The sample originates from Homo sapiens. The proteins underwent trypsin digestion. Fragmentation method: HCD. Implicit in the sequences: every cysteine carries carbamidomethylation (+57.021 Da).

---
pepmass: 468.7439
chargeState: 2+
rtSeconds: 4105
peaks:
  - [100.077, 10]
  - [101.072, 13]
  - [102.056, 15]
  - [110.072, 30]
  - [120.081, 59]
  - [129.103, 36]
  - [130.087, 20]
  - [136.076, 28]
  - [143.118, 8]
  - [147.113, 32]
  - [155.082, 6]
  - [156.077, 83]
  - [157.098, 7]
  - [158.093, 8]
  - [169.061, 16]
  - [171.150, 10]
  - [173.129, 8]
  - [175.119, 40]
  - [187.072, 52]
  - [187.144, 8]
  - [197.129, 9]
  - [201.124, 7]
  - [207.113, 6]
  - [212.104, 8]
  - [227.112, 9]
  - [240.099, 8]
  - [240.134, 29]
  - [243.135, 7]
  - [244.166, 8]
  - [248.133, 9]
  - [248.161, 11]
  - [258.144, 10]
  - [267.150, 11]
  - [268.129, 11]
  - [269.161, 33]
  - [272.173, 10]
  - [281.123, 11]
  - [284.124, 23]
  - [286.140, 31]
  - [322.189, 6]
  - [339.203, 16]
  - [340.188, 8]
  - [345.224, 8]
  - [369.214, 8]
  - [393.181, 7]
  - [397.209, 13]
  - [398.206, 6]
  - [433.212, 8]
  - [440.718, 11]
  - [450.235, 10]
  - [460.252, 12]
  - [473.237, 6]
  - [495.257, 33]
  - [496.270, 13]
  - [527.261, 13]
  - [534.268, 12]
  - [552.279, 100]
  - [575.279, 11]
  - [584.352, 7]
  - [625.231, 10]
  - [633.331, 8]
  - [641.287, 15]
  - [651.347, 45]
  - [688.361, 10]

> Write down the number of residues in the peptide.
9 amino acid residues.

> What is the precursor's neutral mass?
That works out to 935.473 Da: (m/z − 1.00728) × 2.

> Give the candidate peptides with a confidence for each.
EGVVGPELH (confidence 99%)

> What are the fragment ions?
y5 at 552.279, y1 at 156.077, b2 at 187.072, y6 at 651.347, int(GV-CO) at 129.103, y2 at 269.161, y4 at 495.257, b3 at 286.140, imm H at 110.072, int(GPE) at 284.124, b2-H2O at 169.061, a1 at 102.056, int(GPEL) at 397.209, y5-H2O at 534.268, b3-H2O at 268.129, a3 at 258.144, y4++ at 248.133, int(PEL) at 340.188, y6-H2O at 633.331, int(EL) at 243.135, int(GV) at 157.098, int(GP) at 155.082, y3 at 398.206

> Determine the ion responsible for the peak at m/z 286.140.
You are looking at b3 at m/z 286.140, which corresponds to the first 3 residues (EGV), charge 1+.

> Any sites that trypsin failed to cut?
Count: 0.

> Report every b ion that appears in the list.
b2 and b3.